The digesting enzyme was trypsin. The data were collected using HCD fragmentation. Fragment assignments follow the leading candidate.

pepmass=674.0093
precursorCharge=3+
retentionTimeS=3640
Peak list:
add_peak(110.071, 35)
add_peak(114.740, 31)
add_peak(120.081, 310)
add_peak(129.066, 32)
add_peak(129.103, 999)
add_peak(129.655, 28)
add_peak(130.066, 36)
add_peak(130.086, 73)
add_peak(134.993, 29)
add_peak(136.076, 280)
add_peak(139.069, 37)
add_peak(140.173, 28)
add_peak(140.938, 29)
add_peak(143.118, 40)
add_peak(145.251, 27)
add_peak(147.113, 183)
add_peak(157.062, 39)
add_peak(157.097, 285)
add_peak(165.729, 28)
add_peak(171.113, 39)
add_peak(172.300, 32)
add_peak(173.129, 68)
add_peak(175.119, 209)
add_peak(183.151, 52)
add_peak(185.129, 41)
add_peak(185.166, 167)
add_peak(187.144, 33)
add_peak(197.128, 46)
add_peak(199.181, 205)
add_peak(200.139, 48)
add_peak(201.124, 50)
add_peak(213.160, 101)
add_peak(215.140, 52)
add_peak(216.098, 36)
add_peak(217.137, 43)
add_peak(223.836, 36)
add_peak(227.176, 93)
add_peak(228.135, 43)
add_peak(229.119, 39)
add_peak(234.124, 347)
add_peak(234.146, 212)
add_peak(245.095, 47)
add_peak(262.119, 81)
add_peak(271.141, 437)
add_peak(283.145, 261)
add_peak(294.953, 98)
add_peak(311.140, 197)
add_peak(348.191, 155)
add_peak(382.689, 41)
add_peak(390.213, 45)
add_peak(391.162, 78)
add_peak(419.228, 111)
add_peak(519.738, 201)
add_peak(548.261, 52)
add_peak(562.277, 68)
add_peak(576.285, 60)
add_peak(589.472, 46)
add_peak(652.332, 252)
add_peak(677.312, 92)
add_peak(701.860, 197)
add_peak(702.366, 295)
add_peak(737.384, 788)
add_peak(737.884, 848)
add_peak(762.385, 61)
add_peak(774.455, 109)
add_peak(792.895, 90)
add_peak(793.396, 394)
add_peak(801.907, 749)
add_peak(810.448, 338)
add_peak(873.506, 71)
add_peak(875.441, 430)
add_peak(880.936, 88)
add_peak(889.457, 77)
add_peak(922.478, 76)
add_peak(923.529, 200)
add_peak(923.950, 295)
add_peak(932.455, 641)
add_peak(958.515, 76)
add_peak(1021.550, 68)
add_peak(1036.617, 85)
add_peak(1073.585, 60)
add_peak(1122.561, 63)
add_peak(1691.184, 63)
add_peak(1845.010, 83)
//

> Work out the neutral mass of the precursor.
2019.006 Da, the result of (m/z minus 1.00728) times 3.

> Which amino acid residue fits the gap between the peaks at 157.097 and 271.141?
The separation is 114.044, consistent with asparagine (N) at residue mass 114.043.

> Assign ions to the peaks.
129.103 [a2]; 737.884 [y13++ isotope]; 737.384 [y13++]; 801.907 [y14++]; 932.455 [y16++]; 271.141 [b3]; 875.441 [y15++]; 793.396 [y14-NH3++]; 234.124 [int NF-CO]; 120.081 [immonium F]; 923.950 [y16-NH3++]; 702.366 [y12++ isotope]; 157.097 [b2]; 652.332 [y11++]; 234.146 [y2]; 701.860 [y12++]; 147.113 [y1]; 185.166 [int VL-CO]; 348.191 [y3]; 419.228 [y4]; 213.160 [int VL]; 677.312 [y6]; 792.895 [b14-NH3++]; 262.119 [int NF]; 391.162 [int NFE]; 130.086 [y1-NH3]; 201.124 [int VE-CO]; 143.118 [int AV-CO]; 171.113 [int AV]; 229.119 [int VE]

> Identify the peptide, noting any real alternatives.
GVNFEAVLRVEEEEANSK (prob. 99%)

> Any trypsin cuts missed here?
1 in total, after R9.

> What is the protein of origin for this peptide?
Transmembrane and coiled-coil domain-containing protein 3 (TMCO3, Q6UWJ1), residues 211 to 228.